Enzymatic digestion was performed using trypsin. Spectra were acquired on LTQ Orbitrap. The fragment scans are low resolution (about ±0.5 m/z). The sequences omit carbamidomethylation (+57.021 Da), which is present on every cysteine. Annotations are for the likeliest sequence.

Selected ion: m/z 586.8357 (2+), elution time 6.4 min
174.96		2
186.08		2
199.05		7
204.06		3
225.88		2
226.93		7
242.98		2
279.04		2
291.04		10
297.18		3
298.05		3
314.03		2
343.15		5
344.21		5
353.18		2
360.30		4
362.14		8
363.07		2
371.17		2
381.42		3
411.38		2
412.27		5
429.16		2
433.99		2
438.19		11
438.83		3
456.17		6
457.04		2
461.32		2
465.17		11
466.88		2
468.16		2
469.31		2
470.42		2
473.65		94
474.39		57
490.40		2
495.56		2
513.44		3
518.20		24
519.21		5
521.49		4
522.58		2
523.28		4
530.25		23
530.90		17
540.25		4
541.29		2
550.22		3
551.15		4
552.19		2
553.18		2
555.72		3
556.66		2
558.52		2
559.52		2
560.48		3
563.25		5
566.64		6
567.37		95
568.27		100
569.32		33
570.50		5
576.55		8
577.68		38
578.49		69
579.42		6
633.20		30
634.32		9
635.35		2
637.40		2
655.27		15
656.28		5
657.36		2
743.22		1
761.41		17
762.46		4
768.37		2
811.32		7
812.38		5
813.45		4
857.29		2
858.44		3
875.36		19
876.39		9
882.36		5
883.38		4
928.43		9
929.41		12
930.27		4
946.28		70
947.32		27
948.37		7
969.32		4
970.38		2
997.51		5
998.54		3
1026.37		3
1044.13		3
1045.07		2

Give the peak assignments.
{"199.05": "a2", "204.06": "y2", "291.04": "y3", "298.05": "b3", "362.14": "y4", "363.07": "y4 M+1", "412.27": "b4", "438.19": "y9++", "473.65": "y10++", "518.20": "y6", "519.21": "y6 M+1", "523.28": "b5-NH3", "530.25": "y11++", "540.25": "b5", "541.29": "b5 M+1", "577.68": "parent-H2O++", "633.20": "y7", "634.32": "y7 M+1", "655.27": "b6", "656.28": "b6 M+1", "761.41": "y8", "762.46": "y8 M+1", "811.32": "b8", "858.44": "y9-NH3", "875.36": "y9", "876.39": "y9 M+1", "882.36": "b9", "883.38": "b9 M+1", "928.43": "y10-H2O", "929.41": "y10-NH3", "930.27": "y10-NH3 M+1", "946.28": "y10", "947.32": "y10 M+1", "1026.37": "b11"}

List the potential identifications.
IIANKDGVASGK
P(correct): 0.99
Next best: none found

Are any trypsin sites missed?
Yes, 1; the enzyme did not cut after K5.

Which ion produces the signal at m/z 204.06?
At m/z 204.06: y2, corresponding to the last 2 residues (GK), charge 1+.